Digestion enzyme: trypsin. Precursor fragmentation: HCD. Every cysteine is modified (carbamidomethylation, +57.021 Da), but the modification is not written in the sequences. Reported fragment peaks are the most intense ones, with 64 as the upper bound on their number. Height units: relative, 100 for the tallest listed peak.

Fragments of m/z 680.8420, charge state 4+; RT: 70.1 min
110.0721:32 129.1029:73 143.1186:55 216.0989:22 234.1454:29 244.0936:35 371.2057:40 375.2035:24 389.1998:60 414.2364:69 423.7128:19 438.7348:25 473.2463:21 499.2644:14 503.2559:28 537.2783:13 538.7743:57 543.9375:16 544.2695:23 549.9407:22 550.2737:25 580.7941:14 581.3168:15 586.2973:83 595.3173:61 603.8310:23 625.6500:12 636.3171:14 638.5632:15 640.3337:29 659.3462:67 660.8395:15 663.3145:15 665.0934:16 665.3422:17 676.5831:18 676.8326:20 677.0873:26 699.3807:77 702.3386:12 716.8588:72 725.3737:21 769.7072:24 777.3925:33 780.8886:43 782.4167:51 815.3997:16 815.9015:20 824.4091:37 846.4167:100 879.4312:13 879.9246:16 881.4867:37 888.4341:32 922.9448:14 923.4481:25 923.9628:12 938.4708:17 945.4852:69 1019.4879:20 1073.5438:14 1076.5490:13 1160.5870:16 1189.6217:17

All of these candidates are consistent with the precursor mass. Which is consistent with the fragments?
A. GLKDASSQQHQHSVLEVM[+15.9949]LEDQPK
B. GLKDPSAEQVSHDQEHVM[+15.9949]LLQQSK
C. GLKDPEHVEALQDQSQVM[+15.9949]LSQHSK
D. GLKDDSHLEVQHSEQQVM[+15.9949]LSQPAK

Which one? C, GLKDPEHVEALQDQSQVM[+15.9949]LSQHSK. Tally of matched b and y ions: 4 for A, 4 for B, 33 for C and 3 for D.

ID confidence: very strong
Fragment assignments: 234.1454 [y2], 371.2057 [y3], 499.2644 [y4], 586.2973 [y5], 699.3807 [y6], 846.4167 [y7], 423.7128 [y7++], 945.4852 [y8], 473.2463 [y8++], 1073.5438 [y9], 537.2783 [y9++], 1160.5870 [y10], 580.7941 [y10++], 702.3386 [y12++], 922.9448 [y16++], 769.7072 [y20+++], 414.2364 [b4], 640.3337 [b6], 777.3925 [b7], 389.1998 [b7++], 438.7348 [b8++], 503.2559 [b9++], 1076.5490 [b10], 538.7743 [b10++], 1189.6217 [b11], 595.3173 [b11++], 659.3462 [b12++], 716.8588 [b13++], 780.8886 [b14++], 824.4091 [b15++], 549.9407 [b15+++], 888.4341 [b16++], 625.6500 [b17+++], 129.1029 [y1-H2O], 782.4167 [y7-CH4SO], 881.4867 [y8-CH4SO], 815.3997 [b15-H2O++], 879.4312 [b16-H2O++], 879.9246 [b16-NH3++], 143.1186 [a2], 676.5831 [p-NH3++++], 216.0989 [QS internal], 244.0936 [QD internal], 663.3145 [PEHVEA internal], 110.0721 [H immonium], 550.2737 [b15+++ 13C], 676.8326 [p-NH3++++ 13C], 677.0873 [p-NH3++++ 13C2], 815.9015 [b15-H2O++ 13C], 923.4481 [y16++ 13C]